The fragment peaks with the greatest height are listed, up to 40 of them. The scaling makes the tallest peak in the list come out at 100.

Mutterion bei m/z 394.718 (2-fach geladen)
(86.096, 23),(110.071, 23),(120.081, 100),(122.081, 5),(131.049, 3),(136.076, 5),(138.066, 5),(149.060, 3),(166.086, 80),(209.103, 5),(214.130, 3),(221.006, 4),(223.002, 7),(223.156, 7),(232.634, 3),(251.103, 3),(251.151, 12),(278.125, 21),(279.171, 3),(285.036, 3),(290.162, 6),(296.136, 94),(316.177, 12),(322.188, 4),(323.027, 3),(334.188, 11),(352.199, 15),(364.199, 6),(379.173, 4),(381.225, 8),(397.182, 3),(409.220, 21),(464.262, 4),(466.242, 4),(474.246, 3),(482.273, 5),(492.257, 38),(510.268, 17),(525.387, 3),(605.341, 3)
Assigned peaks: imm. L/I 86.096, imm. H 110.071, imm. F 120.081, y1+ 166.086, internal AH 209.103, internal HI-CO 223.156, internal HI 251.151, b3-H2O+ 278.125, y2+ 279.171, b3+ 296.136, internal AHI 322.188, internal HIT-H2O 334.188, internal HIT 352.199, a4+ 381.225, b4+ 409.220, a5+ 482.273, b5-H2O+ 492.257, b5+ 510.268, b6-H2O+ 605.341
Proposed peptides:
#1 SAHITLF - 80%
#2 GHTLTIF - 10%
The evidence is split between these peptides.
Measured neutral mass: 787.421 Da

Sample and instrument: The biological source of the sample is Caenorhabditis elegans. Conditions of this sample: strain: syp-4::ha(ie29); gfp::cosa-1(meIs8); genotype: HA-tagged SYP-4, GFP-tagged COSA-1; material: meiotic nuclei from germline; time: young adult (48 hours after L1); medium: peptone-enriched nematode growth medium with E. coli OP50; treatment: bait: anti-HA antibody (SYP-4::HA); extract: anti-HA immunoprecipitation, in-gel digestion. Digestion was done with chymotrypsin.